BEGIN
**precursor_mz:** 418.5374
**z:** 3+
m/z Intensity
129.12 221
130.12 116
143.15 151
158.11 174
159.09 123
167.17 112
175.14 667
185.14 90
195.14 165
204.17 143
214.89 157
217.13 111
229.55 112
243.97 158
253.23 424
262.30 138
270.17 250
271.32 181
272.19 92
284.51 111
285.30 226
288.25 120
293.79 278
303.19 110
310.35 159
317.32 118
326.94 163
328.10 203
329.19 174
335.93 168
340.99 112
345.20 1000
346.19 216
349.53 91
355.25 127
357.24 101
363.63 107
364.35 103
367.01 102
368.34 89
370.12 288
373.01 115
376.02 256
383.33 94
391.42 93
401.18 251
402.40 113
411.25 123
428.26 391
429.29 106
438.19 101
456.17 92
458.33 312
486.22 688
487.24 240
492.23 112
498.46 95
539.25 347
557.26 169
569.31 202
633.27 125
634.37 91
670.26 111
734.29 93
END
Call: LRSEM(ox)EM(ox)GLR (prob. 0.99)
Formula: C49H88N16O18S2
Monoisotopic mass: 1252.5904 Da
Mass error: -0.0 ppm
Intensity explained: 32%
Bond coverage: 7 of 9
From protein: Hexokinase-1 (Hk1, P17710)
Organism: Mus musculus
Precursor neutral mass: 1252.590 Da
Residues the ladder does not order: L1-S3
Annotation: 345.20 is y3, 486.22 is b4, 175.14 is y1, 253.23 is b2-NH3, 270.17 is b2 or y2-H2O, 487.24 is b4 isotope, 633.27 is b5, 288.25 is y2, 317.32 is b5^2, 492.23 is y4, 357.24 is b3

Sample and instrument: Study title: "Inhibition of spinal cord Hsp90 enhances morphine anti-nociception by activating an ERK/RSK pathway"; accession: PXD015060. The sample was prepared from Mus musculus. Conditions of this sample: material: spinal cord lysate; extract: SDS-PAGE gel slice, in-gel trypsin digest. Instrument = Orbitrap Fusion Lumos. Fragments were measured at unit resolution, so match them within 0.5 m/z.